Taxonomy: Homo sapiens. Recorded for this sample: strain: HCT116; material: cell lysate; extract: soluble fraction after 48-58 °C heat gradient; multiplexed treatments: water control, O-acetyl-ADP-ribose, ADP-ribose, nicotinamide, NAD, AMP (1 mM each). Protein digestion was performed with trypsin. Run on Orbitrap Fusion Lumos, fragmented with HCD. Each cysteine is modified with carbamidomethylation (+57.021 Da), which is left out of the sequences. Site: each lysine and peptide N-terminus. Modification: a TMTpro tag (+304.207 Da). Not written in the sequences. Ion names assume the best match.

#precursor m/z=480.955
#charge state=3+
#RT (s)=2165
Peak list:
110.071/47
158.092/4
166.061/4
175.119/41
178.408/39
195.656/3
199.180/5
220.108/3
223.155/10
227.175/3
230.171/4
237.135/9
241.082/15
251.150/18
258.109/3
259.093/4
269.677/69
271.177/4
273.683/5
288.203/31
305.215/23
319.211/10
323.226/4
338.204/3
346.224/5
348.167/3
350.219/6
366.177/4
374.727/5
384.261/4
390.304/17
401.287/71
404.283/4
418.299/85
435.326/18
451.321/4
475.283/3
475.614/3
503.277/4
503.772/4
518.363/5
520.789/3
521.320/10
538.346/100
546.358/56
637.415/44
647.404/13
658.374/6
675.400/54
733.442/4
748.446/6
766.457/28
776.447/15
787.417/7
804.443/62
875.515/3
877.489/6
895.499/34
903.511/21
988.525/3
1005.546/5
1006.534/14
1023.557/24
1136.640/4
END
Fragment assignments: {"175.119": "y1", "288.203": "y2", "401.287": "y3", "538.346": "y4", "269.677": "y4++", "637.415": "y5", "319.211": "y5++", "766.457": "y6", "895.499": "y7", "1023.557": "y8", "418.299": "b1", "546.358": "b2", "675.400": "b3", "804.443": "b4", "903.511": "b5", "520.789": "b6++", "158.092": "y1-NH3", "271.177": "y2-NH3", "384.261": "y3-NH3", "521.320": "y4-NH3", "748.446": "y6-H2O", "374.727": "y6-H2O++", "877.489": "y7-H2O", "1005.546": "y8-H2O", "1006.534": "y8-NH3", "503.277": "y8-H2O++", "503.772": "y8-NH3++", "658.374": "b3-NH3", "787.417": "b4-NH3", "390.304": "a1", "518.363": "a2", "647.404": "a3", "776.447": "a4", "875.515": "a5", "475.283": "prec-NH3+++", "199.180": "internal-LL-CO", "223.155": "internal-HL-CO", "227.175": "internal-LL", "237.135": "internal-VH", "241.082": "internal-EE-H2O", "251.150": "internal-HL", "258.109": "internal-QE", "259.093": "internal-EE", "348.167": "internal-EVH-H2O", "350.219": "internal-VHL", "366.177": "internal-EVH", "110.071": "immonium H", "305.215": "tag ion", "475.614": "prec-NH3+++ M+1"}
Ranking:
1) LQEEVHLLR - 0.99
Mods: only the fixed ones
Elemental formula: C58[13C]7H110N16[15N]2O18
Theoretical neutral mass: 1439.8421 Da
Share of listed intensity explained: 91%
Cleavages seen: 8 of 8
From protein: Kazrin (KAZN, Q674X7)
Precursor neutral mass: 1439.843 Da
Residues the ladder does not order: none